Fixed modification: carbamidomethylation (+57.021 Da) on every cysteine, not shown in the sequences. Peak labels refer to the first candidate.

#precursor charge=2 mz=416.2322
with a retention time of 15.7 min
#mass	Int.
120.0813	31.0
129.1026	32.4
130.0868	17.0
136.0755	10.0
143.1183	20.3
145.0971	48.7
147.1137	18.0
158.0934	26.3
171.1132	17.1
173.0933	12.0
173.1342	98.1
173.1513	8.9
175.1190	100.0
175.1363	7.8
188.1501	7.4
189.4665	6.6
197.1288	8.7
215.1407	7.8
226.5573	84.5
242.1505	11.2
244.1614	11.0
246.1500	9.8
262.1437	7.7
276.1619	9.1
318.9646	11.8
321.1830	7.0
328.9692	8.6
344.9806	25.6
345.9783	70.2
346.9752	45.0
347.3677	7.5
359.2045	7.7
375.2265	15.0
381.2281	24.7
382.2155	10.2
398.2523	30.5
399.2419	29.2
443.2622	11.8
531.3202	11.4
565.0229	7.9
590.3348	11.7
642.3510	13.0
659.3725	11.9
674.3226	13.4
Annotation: y1+ at 147.1137, y2+ at 262.1437, y3+ at 375.2265, y5+ at 531.3202, y6+ at 659.3725, b2+ at 173.0933, y1-H2O+ at 129.1026, y1-NH3+ at 130.0868, y6-NH3+ at 642.3510, y6-H2O++ at 321.1830, a2+ at 145.0971
First choice: TAQGVLDK
How sure: 98%
PTMs: none
Molecular formula: C35H62N10O13
Monoisotopic mass: 830.4498 Da
Bonds covered: 5 of 7
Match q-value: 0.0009
Order not shown by the fragments: T1-A2, G4-V5

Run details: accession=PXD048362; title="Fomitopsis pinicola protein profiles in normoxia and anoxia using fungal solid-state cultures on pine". Species of origin: Fomitopsis pinicola. For digestion, trypsin was used. Instrument = Orbitrap Exploris 480.